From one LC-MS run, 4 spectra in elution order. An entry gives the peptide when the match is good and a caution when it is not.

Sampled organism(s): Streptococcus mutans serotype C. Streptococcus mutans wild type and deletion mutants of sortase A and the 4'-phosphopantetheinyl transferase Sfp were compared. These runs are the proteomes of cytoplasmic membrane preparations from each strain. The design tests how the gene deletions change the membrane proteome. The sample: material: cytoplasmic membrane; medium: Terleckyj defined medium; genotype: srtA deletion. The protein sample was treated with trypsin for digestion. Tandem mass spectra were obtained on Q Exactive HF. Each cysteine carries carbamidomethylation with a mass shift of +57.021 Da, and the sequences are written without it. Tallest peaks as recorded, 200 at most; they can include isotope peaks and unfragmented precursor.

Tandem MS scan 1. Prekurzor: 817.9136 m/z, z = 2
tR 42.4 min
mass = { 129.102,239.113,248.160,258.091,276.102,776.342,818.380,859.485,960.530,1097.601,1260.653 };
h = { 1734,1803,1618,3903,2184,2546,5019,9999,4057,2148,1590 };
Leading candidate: GSMVYHTPSVTLNTK (90%)
What each peak is: 859.485: y8, 960.530: y9, 258.091: b3-H2O, 776.342: b7, 276.102: b3, 1097.601: y10, 239.113: internal-HT, 129.102: y1-H2O, 248.160: y2, 1260.653: y11

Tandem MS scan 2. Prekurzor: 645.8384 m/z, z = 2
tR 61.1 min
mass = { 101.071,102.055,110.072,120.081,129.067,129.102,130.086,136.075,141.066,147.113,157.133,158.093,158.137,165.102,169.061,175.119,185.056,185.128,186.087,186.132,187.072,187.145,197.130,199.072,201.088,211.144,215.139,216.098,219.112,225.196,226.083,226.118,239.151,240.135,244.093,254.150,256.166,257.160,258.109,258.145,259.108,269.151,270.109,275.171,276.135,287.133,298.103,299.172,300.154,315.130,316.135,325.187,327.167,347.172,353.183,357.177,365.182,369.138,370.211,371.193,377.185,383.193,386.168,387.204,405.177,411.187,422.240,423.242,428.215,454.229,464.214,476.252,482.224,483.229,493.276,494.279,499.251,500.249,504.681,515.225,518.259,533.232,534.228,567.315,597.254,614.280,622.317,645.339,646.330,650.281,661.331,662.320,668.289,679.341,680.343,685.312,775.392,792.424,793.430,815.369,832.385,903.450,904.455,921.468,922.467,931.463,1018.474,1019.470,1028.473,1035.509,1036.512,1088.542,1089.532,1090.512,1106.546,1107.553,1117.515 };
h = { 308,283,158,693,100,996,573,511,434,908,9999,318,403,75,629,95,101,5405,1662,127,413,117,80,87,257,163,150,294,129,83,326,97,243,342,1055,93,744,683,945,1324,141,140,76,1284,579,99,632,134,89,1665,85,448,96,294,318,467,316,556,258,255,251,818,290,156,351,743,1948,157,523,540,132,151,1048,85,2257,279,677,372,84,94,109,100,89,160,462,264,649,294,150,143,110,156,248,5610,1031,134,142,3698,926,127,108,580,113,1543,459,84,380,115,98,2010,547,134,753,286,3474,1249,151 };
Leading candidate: AIANELGEAFQK (99%)
What each peak is: 157.133: a2, 679.341: y6, 185.128: b2, 792.424: y7, 1106.546: y10, 493.276: y4, 1035.509: y9, 422.240: y3, 315.130: internal-ANE, 186.087: internal-AN, 921.468: y8, 258.145: y2-NH3, 275.171: y2, 1107.553: y10 isotope, 244.093: internal-NE, 482.224: b5-NH3, 680.343: y6 isotope, 129.102: y1-H2O, 258.109: internal-GEA, 793.430: y7 isotope, 147.113: y1, 256.166: b3, 120.081: imm F, 257.160: y2-H2O, 499.251: b5, 622.317: y5, 169.061: internal-GE-H2O, 903.450: y8-H2O, 276.135: internal-FQ, 130.086: y1-NH3, 1036.512: y9 isotope, 428.215: internal-IANE, 357.177: internal-NEL, 922.467: y8 isotope, 187.072: internal-GE, 158.137: a2 isotope, 1018.474: y9-NH3, 405.177: internal-GEAF, 226.083: internal-NE-H2O, 353.183: b4-NH3, 158.093: internal-AN-CO, 101.071: imm Q, 347.172: internal-AFQ, 216.098: internal-NE-CO, 102.055: imm E, 494.279: y4 isotope, 370.211: b4, 201.088: internal-EA, 371.193: internal-LGEA, 423.242: y3 isotope, 662.320: y6-NH3, 476.252: y4-NH3, 775.392: y7-NH3, 1088.542: y10-H2O, 299.172: internal-IAN, 219.112: internal-AF, 186.132: b2 isotope, 1019.470: y9-NH3 isotope, 904.455: y8-H2O isotope, 661.331: y6-H2O, 518.259: y9^2+, 300.154: internal-ELG, 483.229: b5-NH3 isotope, 316.135: internal-ANE isotope

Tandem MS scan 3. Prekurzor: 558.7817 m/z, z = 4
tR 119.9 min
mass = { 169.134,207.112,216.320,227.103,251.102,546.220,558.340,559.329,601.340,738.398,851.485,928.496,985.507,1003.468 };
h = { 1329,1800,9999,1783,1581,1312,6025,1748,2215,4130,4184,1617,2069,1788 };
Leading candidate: SDMPVEAIDYFLLHQANIR (60%); else other (40%)
What each peak is: 851.485: y7, 738.398: y6, 601.340: y5

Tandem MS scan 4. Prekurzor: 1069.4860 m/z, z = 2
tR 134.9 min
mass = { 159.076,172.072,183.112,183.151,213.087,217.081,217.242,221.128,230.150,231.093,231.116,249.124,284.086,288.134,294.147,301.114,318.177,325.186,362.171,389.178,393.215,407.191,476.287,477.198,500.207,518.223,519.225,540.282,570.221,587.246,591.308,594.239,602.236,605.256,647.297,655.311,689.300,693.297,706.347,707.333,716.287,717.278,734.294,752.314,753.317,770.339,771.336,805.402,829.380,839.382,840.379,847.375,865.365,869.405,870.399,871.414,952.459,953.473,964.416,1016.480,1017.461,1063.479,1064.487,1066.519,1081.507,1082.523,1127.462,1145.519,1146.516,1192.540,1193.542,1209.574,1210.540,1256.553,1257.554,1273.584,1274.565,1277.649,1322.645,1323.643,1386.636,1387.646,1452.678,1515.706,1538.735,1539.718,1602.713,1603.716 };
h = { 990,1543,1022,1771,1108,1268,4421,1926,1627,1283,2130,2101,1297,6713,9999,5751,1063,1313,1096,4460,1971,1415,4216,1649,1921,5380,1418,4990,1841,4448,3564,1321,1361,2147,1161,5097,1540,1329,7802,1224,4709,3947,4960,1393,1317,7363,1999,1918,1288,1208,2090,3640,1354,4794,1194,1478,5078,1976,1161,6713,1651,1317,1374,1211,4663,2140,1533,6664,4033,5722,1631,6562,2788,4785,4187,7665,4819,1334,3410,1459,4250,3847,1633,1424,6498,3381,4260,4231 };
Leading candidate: GTFTESEIQEFVDDFVM(+15.99)K (99%)
What each peak is: 294.147: y2, 1273.584: y10, 770.339: y6, 288.134: b3-H2O, 1016.480: y8, 1145.519: y9, 1209.574: y10-CH4SO, 1538.735: y13-CH4SO, 518.223: b5-H2O, 655.311: y5, 540.282: y4, 734.294: b7-H2O, 869.405: y7, 1256.553: y10-NH3, 389.178: b4-H2O, 1602.713: y13, 1386.636: y11, 1603.716: y13 isotope, 476.287: y4-CH4SO, 1257.554: y10-NH3 isotope, 1146.516: y9 isotope, 1387.646: y11 isotope, 847.375: b8-H2O, 605.256: b6-H2O, 249.124: internal-TF, 771.336: y6 isotope, 393.215: y3, 221.128: internal-TF-CO, 805.402: y7-CH4SO, 477.198: internal-FVDD, 230.150: y2-CH4SO, 1515.706: y12, 519.225: b5-H2O isotope, 407.191: b4, 752.314: b7, 753.317: b7 isotope, 217.081: internal-ES, 362.171: internal-FVD, 159.076: b2